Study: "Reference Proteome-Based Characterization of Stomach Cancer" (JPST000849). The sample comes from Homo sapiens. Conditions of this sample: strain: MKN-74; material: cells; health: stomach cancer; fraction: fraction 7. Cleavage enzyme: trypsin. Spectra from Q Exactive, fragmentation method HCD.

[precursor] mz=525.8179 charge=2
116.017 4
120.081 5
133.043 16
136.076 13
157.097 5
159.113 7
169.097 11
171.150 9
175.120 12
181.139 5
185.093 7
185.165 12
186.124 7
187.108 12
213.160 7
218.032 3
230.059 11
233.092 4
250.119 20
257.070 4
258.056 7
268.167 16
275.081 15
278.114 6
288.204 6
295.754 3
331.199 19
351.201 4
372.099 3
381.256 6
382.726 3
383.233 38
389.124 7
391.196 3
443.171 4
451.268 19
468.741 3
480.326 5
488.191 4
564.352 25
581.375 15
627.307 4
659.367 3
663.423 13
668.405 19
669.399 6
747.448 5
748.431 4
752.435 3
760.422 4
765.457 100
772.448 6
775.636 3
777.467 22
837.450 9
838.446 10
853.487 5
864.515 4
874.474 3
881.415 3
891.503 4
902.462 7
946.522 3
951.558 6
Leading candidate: VSVPSTVISR[Label:13C(6)]
Match confidence: confident, 99%
Runners-up: -
Modified residues: a heavy SILAC label on R10
Elemental formula: C39[13C]6H81N13O15
Calculated mass: 1049.6176 Da
Matched intensity: 49%
Backbone bonds with an ion: 9 of 9
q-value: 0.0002
Protein: Ankyrin repeat domain-containing protein 17 (ANKRD17, O75179)
Location: 1730-1739
Taxon: Homo sapiens
Neutral mass: 1049.621 Da
Residues the ladder does not order: none
Fragment assignments: 157.097 = internal PS-CO | 159.113 = a2 | 169.097 = b2-H2O | 181.139 = y1 | 185.093 = internal PS | 185.165 = internal VI-CO | 187.108 = b2 | 213.160 = internal VI | 268.167 = y2 | 381.256 = y3 | 383.233 = b4 | 480.326 = y4 | 564.352 = y5-NH3 | 581.375 = y5 | 668.405 = y6 | 747.448 = y7-H2O | 748.431 = y7-NH3 | 765.457 = y7 | 864.515 = y8 | 951.558 = y9